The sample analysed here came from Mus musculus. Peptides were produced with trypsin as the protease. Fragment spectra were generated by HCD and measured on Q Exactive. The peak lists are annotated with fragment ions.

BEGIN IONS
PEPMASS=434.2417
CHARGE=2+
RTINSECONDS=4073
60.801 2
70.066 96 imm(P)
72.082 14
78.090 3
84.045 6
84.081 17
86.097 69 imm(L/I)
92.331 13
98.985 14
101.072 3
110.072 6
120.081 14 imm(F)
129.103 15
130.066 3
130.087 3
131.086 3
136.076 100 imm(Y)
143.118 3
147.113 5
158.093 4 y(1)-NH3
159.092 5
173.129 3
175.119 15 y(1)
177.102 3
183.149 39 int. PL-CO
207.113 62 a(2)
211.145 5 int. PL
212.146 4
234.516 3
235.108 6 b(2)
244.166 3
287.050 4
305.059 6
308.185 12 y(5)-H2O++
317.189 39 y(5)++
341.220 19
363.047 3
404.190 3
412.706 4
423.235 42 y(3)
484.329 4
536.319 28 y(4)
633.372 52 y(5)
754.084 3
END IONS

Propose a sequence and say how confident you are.
YAPLTFR
Match confidence: 0.90